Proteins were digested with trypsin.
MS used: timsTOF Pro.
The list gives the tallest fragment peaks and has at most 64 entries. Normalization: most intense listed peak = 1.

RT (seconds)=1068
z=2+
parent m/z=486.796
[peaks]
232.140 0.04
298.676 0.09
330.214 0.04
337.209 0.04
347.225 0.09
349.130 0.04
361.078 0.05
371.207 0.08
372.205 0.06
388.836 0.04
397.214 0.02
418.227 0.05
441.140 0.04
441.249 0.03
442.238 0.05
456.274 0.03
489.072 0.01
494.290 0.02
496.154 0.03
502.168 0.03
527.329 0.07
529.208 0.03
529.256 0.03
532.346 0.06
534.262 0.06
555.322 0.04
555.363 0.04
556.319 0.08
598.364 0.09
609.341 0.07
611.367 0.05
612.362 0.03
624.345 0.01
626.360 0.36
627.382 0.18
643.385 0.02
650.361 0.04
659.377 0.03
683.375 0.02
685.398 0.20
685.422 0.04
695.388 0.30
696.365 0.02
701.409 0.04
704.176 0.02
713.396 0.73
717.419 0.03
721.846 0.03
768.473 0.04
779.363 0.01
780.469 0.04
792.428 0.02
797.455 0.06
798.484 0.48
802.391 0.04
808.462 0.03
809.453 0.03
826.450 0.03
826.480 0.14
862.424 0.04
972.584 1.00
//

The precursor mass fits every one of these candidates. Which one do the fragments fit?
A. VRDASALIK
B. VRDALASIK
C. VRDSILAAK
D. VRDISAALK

Candidate B, VRDALASIK. Number of matched b and y ions: 5 for A, 8 for B, 3 for C and 4 for D.

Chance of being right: 0.99
Peaks accounted for:
y3 347.225
b3 371.207
b4 442.238
a5 527.329
b5 555.322
a6 598.364
b6-NH3 609.341
b6 626.360
a7 685.398
b7-H2O 695.388
b7-NH3 696.365
b7 713.396
y7 717.419
a8 798.484
b8-H2O 808.462
b8-NH3 809.453
b8 826.480
precursor 972.584